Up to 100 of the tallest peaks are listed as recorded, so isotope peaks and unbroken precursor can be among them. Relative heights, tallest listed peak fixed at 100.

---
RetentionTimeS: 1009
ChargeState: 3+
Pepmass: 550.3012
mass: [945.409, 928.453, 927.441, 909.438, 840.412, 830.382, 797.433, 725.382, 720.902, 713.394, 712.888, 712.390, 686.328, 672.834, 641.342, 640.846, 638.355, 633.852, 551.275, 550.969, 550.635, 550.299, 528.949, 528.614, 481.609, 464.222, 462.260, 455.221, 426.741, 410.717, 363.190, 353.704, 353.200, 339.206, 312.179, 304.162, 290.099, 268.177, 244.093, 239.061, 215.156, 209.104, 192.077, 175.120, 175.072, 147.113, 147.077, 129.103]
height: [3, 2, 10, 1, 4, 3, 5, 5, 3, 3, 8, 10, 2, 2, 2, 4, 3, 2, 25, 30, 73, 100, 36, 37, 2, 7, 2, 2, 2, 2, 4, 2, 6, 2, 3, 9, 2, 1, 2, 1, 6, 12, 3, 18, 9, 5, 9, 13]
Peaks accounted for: 175.120 y1+ | 209.104 b2+ | 712.390 y13-NH3++ | 712.888 y13-NH3++ iso1 | 797.433 y8+ | 713.394 y13-NH3++ iso2 | 720.902 y13++ | 426.741 b7++ | 462.260 b4+
Plausible peptides:
1. AHPRHPRPAAQPSAR (good)
Modified residues: none
Elemental formula: C70H113N29O18
Theoretical neutral mass: 1647.8818 Da
Matched intensity: 13%
Bond coverage: 4 of 14
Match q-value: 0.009
From protein: Mitochondrial carrier homolog 1 (Mtch1, Q791T5)
Position in protein: 49-63
Species: Mus musculus
Precursor neutral mass: 1647.882 Da
Likely co-fragmented peptide: SSSDSFKSEK, 2+, precursor 551.26. Ions: 147.113 y1+ | 175.072 b2+ | 363.190 y3+ | 638.355 y5+ | 725.382 y6+ | 840.412 y7+ | 927.441 y8+

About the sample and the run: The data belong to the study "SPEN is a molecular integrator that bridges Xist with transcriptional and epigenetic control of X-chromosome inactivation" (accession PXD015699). The sample was sourced from Mus musculus. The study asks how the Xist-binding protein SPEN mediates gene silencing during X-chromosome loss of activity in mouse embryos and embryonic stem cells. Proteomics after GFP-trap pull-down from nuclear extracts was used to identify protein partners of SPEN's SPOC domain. Recorded for this sample: material: nuclear extract; extract: GFP-trap immunoprecipitate. Peptides were generated by digestion with trypsin. Mass spectrometer Q Exactive HF-X, fragmentation HCD.